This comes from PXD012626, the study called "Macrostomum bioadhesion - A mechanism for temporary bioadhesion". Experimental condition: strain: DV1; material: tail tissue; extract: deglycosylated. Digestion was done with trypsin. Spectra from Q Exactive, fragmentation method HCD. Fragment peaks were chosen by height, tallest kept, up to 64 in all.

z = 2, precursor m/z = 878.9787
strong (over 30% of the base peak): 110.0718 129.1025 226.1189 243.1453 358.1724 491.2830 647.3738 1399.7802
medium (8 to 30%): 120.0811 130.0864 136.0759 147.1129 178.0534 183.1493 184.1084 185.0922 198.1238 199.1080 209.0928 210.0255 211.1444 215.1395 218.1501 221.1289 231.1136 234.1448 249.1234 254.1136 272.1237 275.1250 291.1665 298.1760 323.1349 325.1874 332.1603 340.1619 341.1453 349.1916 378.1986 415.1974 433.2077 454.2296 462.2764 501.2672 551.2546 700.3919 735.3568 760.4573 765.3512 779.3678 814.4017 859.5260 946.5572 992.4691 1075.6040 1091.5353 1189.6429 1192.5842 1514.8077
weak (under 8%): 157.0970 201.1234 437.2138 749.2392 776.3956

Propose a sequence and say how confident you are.
1) NKDPLNESVIGVLSGSK (confidence 0.99)

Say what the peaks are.
358.1724 → b3
129.1025 → y1-H2O
1399.7802 → y14
226.1189 → b2-NH3
647.3738 → y7
243.1453 → b2
491.2830 → y5
378.1986 → y4
760.4573 → y8
946.5572 → y10
340.1619 → b3-H2O
1189.6429 → y12
341.1453 → b3-NH3
147.1129 → y1
291.1665 → y3
1514.8077 → y15
1075.6040 → y11
183.1493 → int PL-CO
859.5260 → y9
454.2296 → int PLNE
325.1874 → int PLN
700.3919 → y14^2+
130.0864 → y1-NH3
211.1444 → int PL
234.1448 → y2
157.0970 → int GV
201.1234 → int LS
437.2138 → b4-H2O

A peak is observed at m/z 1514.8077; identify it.
Identity of m/z 1514.8077: y15 - the last 15 residues (DPLNESVIGVLSGSK), charge 1+.

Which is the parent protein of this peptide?
Paramyosin (A0A1I8JI03), residues 628 to 644 (other genes whose proteins hold it: 3).